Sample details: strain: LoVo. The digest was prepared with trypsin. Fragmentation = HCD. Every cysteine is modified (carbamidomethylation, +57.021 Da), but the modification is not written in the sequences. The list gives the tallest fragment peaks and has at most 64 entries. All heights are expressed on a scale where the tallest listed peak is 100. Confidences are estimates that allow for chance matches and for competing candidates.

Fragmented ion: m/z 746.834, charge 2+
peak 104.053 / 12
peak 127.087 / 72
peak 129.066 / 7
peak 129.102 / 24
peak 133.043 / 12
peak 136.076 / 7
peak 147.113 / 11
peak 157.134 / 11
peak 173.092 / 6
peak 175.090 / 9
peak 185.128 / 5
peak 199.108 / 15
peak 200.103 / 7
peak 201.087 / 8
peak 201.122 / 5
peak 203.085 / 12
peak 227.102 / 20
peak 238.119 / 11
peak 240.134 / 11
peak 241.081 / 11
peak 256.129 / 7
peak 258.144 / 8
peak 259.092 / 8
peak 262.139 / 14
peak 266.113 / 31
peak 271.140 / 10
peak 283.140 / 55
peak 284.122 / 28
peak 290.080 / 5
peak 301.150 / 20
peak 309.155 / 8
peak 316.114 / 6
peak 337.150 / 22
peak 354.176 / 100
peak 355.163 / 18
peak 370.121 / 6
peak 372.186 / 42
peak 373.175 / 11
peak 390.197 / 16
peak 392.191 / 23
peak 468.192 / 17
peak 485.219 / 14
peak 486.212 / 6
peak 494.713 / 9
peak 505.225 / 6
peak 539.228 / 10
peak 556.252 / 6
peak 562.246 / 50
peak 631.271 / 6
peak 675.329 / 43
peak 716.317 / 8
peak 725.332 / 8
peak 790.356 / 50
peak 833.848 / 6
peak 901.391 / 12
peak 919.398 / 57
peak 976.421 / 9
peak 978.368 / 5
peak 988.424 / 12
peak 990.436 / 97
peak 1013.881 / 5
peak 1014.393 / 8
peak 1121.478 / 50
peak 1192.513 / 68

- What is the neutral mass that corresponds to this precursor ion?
  1491.653 Da, obtained as 2 × (m/z − 1.00728).

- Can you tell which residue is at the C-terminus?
  K, that is, lysine.

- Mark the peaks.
  147.113 (y1+ +K) | 262.139 (y2+ +D) | 390.197 (y3+ +Q) | 505.225 (y4+ +D) | 562.246 (y5+ +G) | 675.329 (y6+ +L) | 790.356 (y7+ +D) | 919.398 (y8+ +E) | 990.436 (y9+ +A) | 1121.478 (y10+ +M) | 1192.513 (y11+ +A) | 301.150 (b2+ +(carb)-EK) | 372.186 (b3+ +A) | 129.102 (y1-H2O+) | 373.175 (y3-NH3+) | 901.391 (y8-H2O+) | 283.140 (b2-H2O+) | 284.122 (b2-NH3+) | 354.176 (b3-H2O+) | 355.163 (b3-NH3+) | 485.219 (b4-H2O+) | 556.252 (b5-H2O+) | 486.212 (b9-NH3++) | 173.092 (internal-AE-CO) | 175.090 (internal-AM-CO) | 201.087 (internal-AE) | 203.085 (internal-AM) | 316.114 (internal-AED) | 104.053 (Imm-M)

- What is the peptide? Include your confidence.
  (carb)-EKAMAEDLGDQDK
Match probability: 95%

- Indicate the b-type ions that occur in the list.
  b2 and b3.

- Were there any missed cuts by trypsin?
  The enzyme failed to cut after K2, giving a count of 1.

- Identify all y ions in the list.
  y1, y2, y3, y4, y5, y6, y7, y8, y9, y10 and y11.

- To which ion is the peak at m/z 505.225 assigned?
  Identity of m/z 505.225: y4+ - the last 4 residues (DQDK), charge 1+.